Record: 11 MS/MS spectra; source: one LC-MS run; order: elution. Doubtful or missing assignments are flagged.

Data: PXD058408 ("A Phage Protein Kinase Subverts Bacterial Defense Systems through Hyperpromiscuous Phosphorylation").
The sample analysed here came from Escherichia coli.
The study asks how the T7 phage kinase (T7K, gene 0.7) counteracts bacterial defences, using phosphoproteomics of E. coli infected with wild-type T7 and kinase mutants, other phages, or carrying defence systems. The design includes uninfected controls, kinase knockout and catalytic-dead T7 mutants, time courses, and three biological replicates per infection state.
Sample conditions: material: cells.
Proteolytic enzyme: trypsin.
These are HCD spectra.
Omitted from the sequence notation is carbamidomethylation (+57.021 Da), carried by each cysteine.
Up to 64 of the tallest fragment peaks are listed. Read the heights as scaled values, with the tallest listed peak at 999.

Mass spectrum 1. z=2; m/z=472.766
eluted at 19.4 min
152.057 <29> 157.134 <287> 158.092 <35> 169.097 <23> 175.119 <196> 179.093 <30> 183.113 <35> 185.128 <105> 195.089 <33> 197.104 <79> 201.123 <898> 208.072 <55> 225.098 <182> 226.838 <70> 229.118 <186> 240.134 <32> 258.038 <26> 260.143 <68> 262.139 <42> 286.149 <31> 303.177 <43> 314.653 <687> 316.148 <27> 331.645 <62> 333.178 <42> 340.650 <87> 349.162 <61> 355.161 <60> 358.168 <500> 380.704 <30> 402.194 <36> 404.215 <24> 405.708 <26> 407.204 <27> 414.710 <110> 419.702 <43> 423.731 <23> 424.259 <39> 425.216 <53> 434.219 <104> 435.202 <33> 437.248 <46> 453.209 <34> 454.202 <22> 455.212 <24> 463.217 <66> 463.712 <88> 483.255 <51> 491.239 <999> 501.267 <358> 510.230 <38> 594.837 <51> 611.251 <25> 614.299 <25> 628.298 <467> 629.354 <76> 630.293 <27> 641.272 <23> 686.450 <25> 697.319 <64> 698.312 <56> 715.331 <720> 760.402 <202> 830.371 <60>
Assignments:
262.14 y(2)
333.18 y(3)
404.22 y(4)
501.27 y(5)
760.40 y(7)
380.70 y(7)^2
437.25 y(8)^2
185.13 b(2)
316.15 y(3)-NH3
483.26 y(5)-H2O
157.13 a(2)
Proposed peptides:
1. ALMKPAADK (95%)
Elemental formula: C41H73N11O12S; Order not shown by the fragments: M3-K4, D8-K9

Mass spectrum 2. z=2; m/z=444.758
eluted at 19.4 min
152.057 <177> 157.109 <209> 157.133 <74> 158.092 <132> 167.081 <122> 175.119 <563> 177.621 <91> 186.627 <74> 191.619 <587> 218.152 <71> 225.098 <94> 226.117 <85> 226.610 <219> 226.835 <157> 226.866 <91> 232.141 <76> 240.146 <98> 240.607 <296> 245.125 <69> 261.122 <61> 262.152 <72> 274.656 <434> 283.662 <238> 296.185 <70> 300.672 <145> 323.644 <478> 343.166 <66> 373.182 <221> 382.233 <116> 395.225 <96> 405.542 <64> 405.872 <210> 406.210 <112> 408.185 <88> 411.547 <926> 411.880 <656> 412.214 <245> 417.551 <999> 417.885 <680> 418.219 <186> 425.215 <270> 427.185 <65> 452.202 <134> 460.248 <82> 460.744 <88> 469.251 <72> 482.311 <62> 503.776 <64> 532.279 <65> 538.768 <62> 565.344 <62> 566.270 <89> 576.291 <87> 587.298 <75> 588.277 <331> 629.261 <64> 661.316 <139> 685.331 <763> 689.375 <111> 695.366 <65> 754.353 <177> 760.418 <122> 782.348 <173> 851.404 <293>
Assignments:
175.12 y(1)
232.14 y(2)
576.29 y(5)
689.38 y(6)
760.42 y(7)
157.11 y(1)-H2O
158.09 y(1)-NH3
Proposed peptides:
1. KAIMVNGR (75%)
2. other (25%)

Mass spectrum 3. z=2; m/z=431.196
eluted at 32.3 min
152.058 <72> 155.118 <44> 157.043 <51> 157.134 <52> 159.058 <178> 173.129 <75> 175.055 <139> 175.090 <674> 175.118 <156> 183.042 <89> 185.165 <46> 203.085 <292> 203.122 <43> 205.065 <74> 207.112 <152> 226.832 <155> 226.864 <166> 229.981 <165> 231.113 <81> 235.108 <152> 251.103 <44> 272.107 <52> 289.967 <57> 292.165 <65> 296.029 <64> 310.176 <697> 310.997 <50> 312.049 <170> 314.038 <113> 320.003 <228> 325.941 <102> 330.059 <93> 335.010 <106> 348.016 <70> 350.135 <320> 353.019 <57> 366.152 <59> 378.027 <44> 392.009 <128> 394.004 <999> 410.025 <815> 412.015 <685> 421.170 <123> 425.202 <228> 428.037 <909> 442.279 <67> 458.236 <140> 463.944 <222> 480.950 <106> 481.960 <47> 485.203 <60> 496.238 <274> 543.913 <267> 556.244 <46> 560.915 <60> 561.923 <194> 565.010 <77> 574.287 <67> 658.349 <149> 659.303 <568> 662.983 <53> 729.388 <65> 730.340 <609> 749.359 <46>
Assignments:
310.18 y(2)
425.20 y(3)
496.24 y(4)
659.30 y(5)
730.34 y(6)
203.09 b(2)
366.15 b(3)
292.17 y(2)-H2O
175.09 a(2)
350.14 internal-YAD
421.17 internal-AYAD
Proposed peptides:
1. MAYADYK (98%)
Elemental formula: C39H56N8O12S; Order not shown by the fragments: Y6-K7

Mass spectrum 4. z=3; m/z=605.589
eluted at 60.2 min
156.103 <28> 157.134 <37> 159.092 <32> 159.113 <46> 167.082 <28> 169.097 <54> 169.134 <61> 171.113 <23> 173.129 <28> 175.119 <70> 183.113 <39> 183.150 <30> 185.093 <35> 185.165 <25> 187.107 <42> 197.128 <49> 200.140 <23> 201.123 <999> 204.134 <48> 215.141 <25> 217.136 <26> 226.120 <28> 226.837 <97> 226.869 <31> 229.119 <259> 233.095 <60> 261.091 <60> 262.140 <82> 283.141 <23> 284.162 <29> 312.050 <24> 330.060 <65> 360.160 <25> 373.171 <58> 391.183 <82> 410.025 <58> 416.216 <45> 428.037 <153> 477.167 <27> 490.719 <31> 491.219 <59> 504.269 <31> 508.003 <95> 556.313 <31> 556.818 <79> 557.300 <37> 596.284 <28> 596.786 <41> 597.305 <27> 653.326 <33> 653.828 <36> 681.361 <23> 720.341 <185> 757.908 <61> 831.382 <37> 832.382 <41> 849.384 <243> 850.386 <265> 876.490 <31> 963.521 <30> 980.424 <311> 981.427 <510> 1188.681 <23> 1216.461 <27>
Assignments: no ion series assigned
Proposed peptides: no reliable match

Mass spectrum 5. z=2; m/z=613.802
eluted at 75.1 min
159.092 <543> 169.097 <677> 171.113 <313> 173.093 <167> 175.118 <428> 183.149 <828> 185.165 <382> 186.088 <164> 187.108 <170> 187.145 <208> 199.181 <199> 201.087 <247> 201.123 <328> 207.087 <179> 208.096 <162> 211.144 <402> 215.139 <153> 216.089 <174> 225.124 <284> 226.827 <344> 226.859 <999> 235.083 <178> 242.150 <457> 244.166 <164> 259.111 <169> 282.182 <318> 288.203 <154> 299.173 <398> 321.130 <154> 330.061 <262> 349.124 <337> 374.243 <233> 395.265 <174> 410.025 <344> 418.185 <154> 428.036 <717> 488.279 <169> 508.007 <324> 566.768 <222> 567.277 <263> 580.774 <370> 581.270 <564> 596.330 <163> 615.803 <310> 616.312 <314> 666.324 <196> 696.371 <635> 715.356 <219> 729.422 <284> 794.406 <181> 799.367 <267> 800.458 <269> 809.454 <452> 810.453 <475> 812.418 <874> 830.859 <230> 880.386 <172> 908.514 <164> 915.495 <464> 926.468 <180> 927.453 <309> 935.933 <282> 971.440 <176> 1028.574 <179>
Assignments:
175.12 y(1)
288.20 y(2)
488.28 y(4)
Proposed peptides:
1. EKM(ox)GEFAELR with an M+1 precursor (35%)
2. other (65%)

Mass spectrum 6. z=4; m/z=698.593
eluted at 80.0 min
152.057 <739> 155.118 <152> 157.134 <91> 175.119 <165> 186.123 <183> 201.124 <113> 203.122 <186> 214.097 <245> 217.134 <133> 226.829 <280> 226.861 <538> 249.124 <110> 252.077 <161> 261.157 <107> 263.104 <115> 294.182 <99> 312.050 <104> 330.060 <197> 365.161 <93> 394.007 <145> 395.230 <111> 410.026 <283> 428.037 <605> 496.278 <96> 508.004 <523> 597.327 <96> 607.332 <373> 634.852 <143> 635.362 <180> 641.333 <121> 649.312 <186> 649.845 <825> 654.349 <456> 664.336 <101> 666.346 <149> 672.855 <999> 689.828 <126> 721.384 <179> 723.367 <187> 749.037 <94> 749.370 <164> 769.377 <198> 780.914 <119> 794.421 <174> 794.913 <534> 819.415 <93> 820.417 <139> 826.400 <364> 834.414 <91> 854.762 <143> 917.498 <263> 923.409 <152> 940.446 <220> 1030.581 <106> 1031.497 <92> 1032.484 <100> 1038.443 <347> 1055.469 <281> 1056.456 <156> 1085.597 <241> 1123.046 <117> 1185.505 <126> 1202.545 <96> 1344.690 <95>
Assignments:
294.18 y(2)
395.23 y(3)
496.28 y(4)
597.33 y(5)
654.35 y(6)
769.38 y(7)
826.40 y(8)
940.45 y(9)
1055.47 y(10)
1202.55 y(11)
186.12 b(2)
607.33 b(11)^2
1344.69 b(12)
672.86 b(12)^2
721.38 b(13)^2
794.91 b(14)^2
923.41 y(9)-NH3
1038.44 y(10)-NH3
1185.51 y(11)-NH3
664.34 b(12)-NH3^2
Proposed peptides:
1. GKKPLKPYEGDMPFFDNGDGTTTFK with an M+1 precursor (99%)
Elemental formula: C127H188N30O39S; Order not shown by the fragments: G1-K2, K3-D11, F24-K25

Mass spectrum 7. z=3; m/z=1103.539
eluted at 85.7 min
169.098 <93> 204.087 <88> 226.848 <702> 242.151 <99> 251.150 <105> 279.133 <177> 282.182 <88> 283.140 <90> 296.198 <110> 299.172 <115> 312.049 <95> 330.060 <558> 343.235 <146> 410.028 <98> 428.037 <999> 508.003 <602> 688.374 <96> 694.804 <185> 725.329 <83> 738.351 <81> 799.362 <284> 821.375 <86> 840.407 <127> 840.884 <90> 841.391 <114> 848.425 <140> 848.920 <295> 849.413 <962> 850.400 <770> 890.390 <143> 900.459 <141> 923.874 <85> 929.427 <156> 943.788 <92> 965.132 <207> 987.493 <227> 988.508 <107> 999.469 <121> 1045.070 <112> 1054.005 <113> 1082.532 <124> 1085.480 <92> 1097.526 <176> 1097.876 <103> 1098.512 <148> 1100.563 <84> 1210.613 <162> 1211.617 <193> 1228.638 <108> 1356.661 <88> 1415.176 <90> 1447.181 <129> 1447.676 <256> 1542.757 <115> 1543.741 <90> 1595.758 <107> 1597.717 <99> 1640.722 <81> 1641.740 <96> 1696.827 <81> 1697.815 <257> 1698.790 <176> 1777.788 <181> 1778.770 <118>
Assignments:
688.37 y(6)
900.46 y(8)
987.49 y(9)
1100.56 y(10)
1228.64 y(11)
1447.18 y(25)^2
1210.61 y(11)-H2O
1211.62 y(11)-NH3
1415.18 y(25)-CH4SO^2
296.20 b(3)-H2O
999.47 b(10)-NH3
799.36 b(14)-H2O^2
1097.53 prec-NH3^3
1447.68 y(25)^2 iso1
Proposed peptides:
1. LSLTPM(ox)GTQAHEWFQAHQQISPDLANSQR with an M+1 precursor (85%)
2. other (15%)
Elemental formula: C143H219N43O46S; Order not shown by the fragments: L1-T4, P5-Q18, P22-D23, L24-R29

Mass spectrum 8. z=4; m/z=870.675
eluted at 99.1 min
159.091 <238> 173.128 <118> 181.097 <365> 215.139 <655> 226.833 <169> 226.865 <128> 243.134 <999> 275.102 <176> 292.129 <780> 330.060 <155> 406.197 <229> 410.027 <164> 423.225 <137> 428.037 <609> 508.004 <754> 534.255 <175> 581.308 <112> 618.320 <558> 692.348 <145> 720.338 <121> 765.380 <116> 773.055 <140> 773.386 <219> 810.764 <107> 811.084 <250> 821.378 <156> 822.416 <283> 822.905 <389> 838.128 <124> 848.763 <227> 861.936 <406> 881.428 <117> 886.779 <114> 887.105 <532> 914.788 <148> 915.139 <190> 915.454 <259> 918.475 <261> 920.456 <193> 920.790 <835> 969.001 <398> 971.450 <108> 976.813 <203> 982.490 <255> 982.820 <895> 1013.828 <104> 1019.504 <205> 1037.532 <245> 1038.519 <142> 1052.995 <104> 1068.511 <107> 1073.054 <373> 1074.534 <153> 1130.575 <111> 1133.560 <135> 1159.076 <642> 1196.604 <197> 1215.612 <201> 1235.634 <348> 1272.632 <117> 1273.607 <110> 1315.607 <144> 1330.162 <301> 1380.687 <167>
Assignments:
581.31 y(5)
1196.60 y(11)
861.94 y(16)^2
918.48 y(17)^2
969.00 y(18)^2
1037.53 y(19)^2
1073.05 y(20)^2
1130.58 y(21)^2
1159.08 y(22)^2
773.06 y(22)^3
1215.61 y(23)^2
1272.63 y(24)^2
848.76 y(24)^3
1330.16 y(25)^2
887.11 y(25)^3
1380.69 y(26)^2
920.79 y(26)^3
982.82 y(27)^3
243.13 b(2)
406.20 b(3)
534.26 b(4)
720.34 b(5)
821.38 b(6)
215.14 a(2)
692.35 a(5)
292.13 internal-YQ
159.09 W immonium
773.39 y(22)^3 iso1
Proposed peptides:
1. LEYQWTN(deam)NIGDAHTIGTRPDNGMLSLGVSYR (50%)
2. LEYQWTNN(deam)IGDAHTIGTRPDNGMLSLGVSYR (25%)
3. LEYQWTNNIGDAHTIGTRPDNGMLSLGVSYR with an M+1 precursor (20%)

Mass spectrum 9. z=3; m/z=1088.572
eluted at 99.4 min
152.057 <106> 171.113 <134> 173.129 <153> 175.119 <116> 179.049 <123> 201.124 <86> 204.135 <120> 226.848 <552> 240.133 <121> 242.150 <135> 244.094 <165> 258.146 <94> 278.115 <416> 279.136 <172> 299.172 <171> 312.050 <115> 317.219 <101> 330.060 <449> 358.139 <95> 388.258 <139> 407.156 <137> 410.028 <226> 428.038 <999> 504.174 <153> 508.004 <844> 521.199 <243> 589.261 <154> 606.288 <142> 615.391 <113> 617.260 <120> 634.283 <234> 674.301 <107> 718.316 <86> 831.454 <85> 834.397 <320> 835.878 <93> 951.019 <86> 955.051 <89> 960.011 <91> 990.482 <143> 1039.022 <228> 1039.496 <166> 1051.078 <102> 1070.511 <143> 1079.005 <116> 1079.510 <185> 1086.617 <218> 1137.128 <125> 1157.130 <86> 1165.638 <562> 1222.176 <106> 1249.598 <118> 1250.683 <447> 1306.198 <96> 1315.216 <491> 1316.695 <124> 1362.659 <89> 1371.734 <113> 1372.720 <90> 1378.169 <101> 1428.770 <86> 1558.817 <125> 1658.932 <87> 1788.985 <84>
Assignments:
204.14 y(2)
317.22 y(3)
388.26 y(4)
615.39 y(6)
831.45 y(8)
1086.62 y(11)
1658.93 y(16)
951.02 y(18)^2
1051.08 y(20)^2
1137.13 y(22)^2
1165.64 y(23)^2
1222.18 y(24)^2
1250.68 y(25)^2
1315.22 y(26)^2
1371.73 y(27)^2
1428.77 y(28)^2
278.12 b(2)
407.16 b(3)
521.20 b(4)
634.28 b(5)
1362.66 b(13)
1558.82 b(30)^2
1157.13 y(23)-NH3^2
1306.20 y(26)-H2O^2
504.17 b(4)-NH3
617.26 b(5)-NH3
606.29 a(5)
242.15 internal-ALG
299.17 internal-QVA
358.14 internal-NEN
Proposed peptides:
1. YNENIEGLGTATVIETTQNKAALTDQVALGK with an M+1 precursor (99%)
Elemental formula: C140H232N38O51; Order not shown by the fragments: Y1-N2, T10-A11, T12-V13, I14-E15, T16-K20, A21-L23, T24-D25, Q26-V27

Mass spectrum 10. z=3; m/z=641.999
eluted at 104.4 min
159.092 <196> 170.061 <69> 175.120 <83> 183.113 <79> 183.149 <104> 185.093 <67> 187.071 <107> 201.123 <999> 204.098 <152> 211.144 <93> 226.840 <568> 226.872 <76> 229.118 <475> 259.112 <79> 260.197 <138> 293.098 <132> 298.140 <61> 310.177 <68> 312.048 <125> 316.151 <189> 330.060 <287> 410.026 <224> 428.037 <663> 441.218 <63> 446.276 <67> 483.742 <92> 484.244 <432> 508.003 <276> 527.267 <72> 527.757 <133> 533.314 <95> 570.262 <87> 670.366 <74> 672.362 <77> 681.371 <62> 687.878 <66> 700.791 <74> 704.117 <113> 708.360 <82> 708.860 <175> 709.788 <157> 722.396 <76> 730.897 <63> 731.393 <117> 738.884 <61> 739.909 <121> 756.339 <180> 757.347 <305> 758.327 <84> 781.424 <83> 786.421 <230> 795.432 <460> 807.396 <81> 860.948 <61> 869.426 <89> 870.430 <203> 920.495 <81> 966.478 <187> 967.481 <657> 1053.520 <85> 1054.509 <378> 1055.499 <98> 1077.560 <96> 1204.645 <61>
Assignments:
204.10 y(2)
229.12 b(2)
316.15 b(3)
1204.65 b(10)
687.88 b(12)^2
731.39 b(13)^2
795.43 b(14)^2
860.95 b(15)^2
187.07 y(2)-NH3
298.14 b(3)-H2O
722.40 b(13)-H2O^2
786.42 b(14)-H2O^2
201.12 a(2)
Proposed peptides:
1. LDSLQLLHFHLGSQMAN (99%)
Elemental formula: C85H134N24O25S; Order not shown by the fragments: L1-D2, L4-H10, L11-G12, A16-N17

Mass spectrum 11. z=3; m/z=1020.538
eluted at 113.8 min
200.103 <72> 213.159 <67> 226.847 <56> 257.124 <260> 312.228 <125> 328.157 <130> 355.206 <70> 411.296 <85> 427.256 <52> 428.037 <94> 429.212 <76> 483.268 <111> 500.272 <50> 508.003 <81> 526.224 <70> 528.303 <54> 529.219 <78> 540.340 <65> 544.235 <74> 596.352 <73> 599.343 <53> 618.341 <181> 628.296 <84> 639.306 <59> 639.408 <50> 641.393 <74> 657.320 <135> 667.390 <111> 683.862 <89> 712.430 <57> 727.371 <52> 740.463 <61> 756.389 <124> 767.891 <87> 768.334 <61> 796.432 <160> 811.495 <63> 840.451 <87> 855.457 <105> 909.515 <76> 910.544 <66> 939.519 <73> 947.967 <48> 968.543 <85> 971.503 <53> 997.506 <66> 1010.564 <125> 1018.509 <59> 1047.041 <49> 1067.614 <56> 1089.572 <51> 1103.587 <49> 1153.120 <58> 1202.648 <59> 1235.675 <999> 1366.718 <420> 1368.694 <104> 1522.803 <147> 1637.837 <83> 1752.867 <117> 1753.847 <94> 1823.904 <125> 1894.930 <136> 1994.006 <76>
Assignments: no ion series assigned
Proposed peptides: no peptide assigned